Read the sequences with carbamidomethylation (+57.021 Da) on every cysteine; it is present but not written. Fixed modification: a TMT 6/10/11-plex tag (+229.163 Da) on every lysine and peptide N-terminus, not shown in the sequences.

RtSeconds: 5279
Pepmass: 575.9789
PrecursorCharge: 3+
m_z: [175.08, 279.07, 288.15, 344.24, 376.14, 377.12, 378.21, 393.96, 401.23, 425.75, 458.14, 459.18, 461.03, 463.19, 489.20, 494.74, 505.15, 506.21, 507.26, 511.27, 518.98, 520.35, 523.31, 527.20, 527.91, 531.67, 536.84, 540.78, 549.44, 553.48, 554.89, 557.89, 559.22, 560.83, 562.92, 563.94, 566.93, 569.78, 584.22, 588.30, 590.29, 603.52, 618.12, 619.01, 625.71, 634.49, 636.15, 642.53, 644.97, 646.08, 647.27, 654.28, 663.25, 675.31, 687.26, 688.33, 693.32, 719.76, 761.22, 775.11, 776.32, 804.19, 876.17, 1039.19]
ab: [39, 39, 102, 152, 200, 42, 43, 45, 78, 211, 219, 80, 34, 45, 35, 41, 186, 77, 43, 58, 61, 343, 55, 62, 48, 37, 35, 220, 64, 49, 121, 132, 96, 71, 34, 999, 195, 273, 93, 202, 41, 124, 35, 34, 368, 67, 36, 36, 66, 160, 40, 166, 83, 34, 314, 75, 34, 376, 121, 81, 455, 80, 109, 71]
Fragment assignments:
- 175.08: y1
- 288.15: y2
- 344.24: b5++
- 401.23: y3
- 425.75: b6++
- 458.14: y4
- 459.18: y4 M+1
- 489.20: b3
- 520.35: y9++
- 540.78: b8++
- 559.22: y5
- 569.78: y10++
- 584.22: b9++
- 588.30: b4
- 625.71: b10-H2O++
- 646.08: y6
- 647.27: y6 M+1
- 654.28: b11-H2O++
- 663.25: b11++
- 687.26: b5
- 688.33: b5 M+1
- 719.76: b12++
- 761.22: y7
- 776.32: b13++
- 876.17: y8
What it could be:
1) SATVVYDDSTGLIR	99%
PTMs: only the fixed ones
Calculated mass: 1724.9148 Da
Error: +0.1 ppm
Share of listed intensity explained: 55%
Bond coverage: 11 of 13
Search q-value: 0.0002
Protein's organism: Mus musculus
Precursor neutral mass: 1724.915 Da

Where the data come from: The sample originates from Mus musculus. Proteolysis: trypsin. Fragmented by CID. Fragment m/z values are accurate only to about 0.5.